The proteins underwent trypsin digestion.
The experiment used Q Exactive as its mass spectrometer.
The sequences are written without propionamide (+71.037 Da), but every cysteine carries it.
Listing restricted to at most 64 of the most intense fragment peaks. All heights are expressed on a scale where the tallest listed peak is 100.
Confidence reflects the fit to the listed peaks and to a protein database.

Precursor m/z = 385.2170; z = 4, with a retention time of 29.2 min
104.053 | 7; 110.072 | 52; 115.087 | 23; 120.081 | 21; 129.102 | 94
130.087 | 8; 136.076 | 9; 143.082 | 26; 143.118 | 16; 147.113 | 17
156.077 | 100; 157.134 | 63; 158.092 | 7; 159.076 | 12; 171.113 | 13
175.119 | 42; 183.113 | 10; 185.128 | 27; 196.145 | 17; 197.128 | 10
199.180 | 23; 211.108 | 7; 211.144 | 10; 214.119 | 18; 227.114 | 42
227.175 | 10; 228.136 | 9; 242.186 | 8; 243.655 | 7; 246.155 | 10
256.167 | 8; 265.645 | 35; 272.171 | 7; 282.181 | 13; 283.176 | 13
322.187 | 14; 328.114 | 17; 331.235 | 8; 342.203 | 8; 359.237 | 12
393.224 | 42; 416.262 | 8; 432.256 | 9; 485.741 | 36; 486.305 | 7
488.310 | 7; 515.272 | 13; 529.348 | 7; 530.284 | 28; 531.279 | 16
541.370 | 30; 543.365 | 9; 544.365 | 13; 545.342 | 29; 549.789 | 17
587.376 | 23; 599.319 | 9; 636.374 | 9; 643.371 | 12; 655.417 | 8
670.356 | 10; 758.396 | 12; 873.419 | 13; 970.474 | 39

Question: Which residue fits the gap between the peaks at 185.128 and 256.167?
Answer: Taking the difference yields 71.039, in agreement with alanine (A), residue mass 71.037.

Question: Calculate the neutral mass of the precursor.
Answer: It comes to 1536.839 Da, via (m/z − 1.00728) × 4.

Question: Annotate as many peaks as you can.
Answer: 175.12 (y1 +R); 246.16 (y2 +A); 393.22 (y3 +F); 530.28 (y4 +H); 265.65 (y4^2+); 643.37 (y5 +I); 322.19 (y5^2+); 758.40 (y6 +D); 873.42 (y7 +D); 970.47 (y8 +P); 485.74 (y8^2+); 549.79 (y9^2+ +K); 185.13 (b2 +LA); 256.17 (b3 +A); 158.09 (y1-17); 157.13 (a2); 214.12 (internal AAA); 328.11 (internal PDD); 110.07 (Imm-H); 120.08 (Imm-F)

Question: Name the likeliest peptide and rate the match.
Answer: LAAAIKPDDIHFAR [confident]

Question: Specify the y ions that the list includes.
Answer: y1, y2, y3, y4, y5, y6, y7, y8 and y9.

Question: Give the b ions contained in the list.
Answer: b2 and b3.

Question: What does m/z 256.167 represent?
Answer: That peak, m/z 256.167, is b3: the first 3 residues (LAA), charge 1+.

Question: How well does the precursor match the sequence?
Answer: Compared with the calculated m/z (385.2176), the error amounts to -1.5 ppm.